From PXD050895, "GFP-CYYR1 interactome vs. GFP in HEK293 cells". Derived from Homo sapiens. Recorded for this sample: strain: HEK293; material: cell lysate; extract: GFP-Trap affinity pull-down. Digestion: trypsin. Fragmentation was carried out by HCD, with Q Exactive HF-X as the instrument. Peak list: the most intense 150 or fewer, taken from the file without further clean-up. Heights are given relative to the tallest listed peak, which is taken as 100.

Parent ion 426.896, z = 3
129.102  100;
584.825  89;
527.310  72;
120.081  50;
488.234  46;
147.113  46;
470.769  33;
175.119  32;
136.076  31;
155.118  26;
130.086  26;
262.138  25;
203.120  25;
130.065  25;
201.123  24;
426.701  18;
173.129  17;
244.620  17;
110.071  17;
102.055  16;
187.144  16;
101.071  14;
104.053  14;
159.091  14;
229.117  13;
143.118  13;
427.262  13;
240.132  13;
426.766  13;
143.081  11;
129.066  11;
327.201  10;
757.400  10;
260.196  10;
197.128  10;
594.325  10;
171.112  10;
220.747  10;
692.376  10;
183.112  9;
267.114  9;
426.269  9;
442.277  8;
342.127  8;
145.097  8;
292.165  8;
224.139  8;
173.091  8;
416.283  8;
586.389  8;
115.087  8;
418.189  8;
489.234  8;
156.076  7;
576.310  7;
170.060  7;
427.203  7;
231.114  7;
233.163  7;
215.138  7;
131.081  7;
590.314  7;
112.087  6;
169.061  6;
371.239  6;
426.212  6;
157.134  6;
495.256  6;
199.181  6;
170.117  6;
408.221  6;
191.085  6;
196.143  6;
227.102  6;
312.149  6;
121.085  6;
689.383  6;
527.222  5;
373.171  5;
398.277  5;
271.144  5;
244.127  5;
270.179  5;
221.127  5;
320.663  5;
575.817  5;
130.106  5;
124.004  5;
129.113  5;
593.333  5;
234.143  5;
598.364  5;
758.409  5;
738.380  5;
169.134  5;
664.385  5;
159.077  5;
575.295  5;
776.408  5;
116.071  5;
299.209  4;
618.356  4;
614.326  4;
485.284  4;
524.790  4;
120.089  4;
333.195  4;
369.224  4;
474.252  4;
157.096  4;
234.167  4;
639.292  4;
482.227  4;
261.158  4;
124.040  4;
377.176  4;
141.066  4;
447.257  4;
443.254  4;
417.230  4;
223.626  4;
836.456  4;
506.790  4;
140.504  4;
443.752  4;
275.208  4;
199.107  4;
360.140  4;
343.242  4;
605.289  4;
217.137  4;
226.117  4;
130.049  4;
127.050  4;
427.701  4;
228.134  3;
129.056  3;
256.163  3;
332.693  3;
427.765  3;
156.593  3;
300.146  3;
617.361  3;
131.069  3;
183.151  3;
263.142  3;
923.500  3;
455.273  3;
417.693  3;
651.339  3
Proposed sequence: VMYKGLVPEDK (prob. 99%)
Chemical formula: C58H95N13O17S; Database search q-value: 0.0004; Stretches of unproven order: G5-L6, P8-E9
Peaks accounted for: 102.055 = Imm-E; 104.053 = Imm-M; 129.102 = y1-H2O; 130.086 = y1-NH3; 136.076 = Imm-Y; 147.113 = y1; 203.120 = a2; 231.114 = b2; 244.127 = y2-H2O; 244.620 = y4++; 262.138 = y2; 263.142 = y2 iso1; 270.179 = internal GLV; 342.127 = internal PED; 373.171 = y3-H2O; 398.277 = internal KGLV; 443.254 = y8++; 443.752 = y8++ iso1; 488.234 = y4; 489.234 = y4 iso1; 524.790 = y9++; 590.314 = y10++; 664.385 = a6; 692.376 = b6; 757.400 = y7; 758.409 = y7 iso1